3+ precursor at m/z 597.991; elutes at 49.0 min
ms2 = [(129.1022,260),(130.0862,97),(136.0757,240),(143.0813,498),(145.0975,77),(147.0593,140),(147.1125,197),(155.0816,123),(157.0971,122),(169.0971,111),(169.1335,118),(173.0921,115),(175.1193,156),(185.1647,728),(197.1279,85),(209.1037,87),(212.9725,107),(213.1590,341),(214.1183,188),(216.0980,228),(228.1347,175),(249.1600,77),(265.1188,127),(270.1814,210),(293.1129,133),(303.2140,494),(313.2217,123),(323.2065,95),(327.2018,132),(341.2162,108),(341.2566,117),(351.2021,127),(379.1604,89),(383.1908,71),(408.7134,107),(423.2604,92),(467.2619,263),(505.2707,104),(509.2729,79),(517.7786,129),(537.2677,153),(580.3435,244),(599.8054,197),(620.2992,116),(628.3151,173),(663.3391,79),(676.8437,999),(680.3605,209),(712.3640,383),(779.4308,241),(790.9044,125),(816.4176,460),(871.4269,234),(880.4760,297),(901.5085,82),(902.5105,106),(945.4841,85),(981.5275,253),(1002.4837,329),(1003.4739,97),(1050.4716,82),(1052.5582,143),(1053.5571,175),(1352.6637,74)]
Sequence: LVGVAPGPVGEPVDSDKR 0.99
Mods: none
Elemental formula: C78H130N22O26
Matched intensity: 45%
Cleavages seen: 12 of 17
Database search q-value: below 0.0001
Protein's organism: Bos taurus
Measured neutral mass: 1790.951 Da
Explained peaks:
y1+ +R 175.1193
y2+ +K 303.2140
y4+ +SD 505.2707
y5+ +D 620.2992
y7+ +PV 816.4176
y7++ 408.7134
y9+ +GE 1002.4837
y11++ +PV 599.8054
y12++ +G 628.3151
y13+ +P 1352.6637
y13++ 676.8437
y14++ +A 712.3640
b2+ +LV 213.1590
b3+ +G 270.1814
a2+ 185.1647
int(GVA) 228.1347
int(VGVA) 327.2018
int(PGPV) 351.2021
int(PVGE) 383.1908
int(PGPVGE) 537.2677
Likely interfering peptide: AAATTVQEYLK (2+), giving b2+ 143.0813, y1+ 147.1125, b3+ 214.1183, y3+ 423.2604, y5+ 680.3605, y6+ 779.4308, y7+ 880.4760, y8+ 981.5275, y9+ 1052.5582

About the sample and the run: The biological source of the sample is Bos taurus. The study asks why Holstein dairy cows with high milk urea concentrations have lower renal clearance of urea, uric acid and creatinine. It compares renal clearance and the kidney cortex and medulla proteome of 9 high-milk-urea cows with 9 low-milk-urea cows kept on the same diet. Sample conditions: strain: German Holstein; material: kidney cortex and medulla; medium: total mixed ration, 15% crude protein. Protease used: trypsin. MS/MS acquired on Q Exactive HF.